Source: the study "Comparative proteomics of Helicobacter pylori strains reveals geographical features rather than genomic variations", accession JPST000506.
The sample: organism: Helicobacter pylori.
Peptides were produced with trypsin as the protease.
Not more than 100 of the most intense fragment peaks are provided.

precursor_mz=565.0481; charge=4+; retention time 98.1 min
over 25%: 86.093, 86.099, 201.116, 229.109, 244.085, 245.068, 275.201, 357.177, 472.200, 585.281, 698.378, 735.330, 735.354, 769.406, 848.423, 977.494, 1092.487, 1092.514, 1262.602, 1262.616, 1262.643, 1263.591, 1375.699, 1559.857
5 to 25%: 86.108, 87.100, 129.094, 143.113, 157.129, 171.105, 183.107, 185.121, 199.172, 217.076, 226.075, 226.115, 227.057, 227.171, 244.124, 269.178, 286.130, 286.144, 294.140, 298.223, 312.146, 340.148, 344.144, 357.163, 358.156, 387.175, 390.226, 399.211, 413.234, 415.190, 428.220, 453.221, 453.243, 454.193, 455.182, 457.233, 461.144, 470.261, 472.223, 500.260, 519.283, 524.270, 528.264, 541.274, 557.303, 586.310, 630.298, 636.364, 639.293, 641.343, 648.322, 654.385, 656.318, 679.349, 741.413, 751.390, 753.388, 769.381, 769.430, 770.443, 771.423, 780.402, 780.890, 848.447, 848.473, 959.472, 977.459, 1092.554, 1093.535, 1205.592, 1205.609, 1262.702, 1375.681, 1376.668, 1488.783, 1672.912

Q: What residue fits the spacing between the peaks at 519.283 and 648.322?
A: They sit 129.039 apart, and that matches glutamate (E) (residue mass 129.043).

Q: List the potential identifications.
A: DLQDIIAILGLDELSEEDKK 0.99

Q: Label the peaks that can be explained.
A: 86.099 (L/I immonium), 340.148 (b(3)-NH3+), 357.177 (b(3)+), 454.193 (b(4)-H2O+), 455.182 (b(4)-NH3+), 470.261 (internal LQDI), 472.200 (b(4)+), 519.283 (y(4)+), 585.281 (b(5)+), 630.298 (y(5)-H2O+), 648.322 (y(5)+), 679.349 (y(12)-H2O++), 698.378 (b(6)+), 735.354 (y(6)+), 741.413 (a(7)+), 751.390 (b(7)-H2O+), 769.406 (b(7)+), 780.402 (y(14)++), 848.447 (y(7)+), 959.472 (y(8)-H2O+), 977.494 (y(8)+), 1092.514 (y(9)+), 1205.592 (y(10)+), 1262.616 (y(11)+), 1262.702 (b(12)-H2O+), 1375.699 (y(12)+), 1488.783 (y(13)+), 1672.912 (y(15)+)

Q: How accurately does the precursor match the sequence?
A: Referenced to the computed m/z of 565.0507, the error is -4.6 ppm.

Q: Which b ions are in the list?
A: b3, b4, b5, b6 and b7.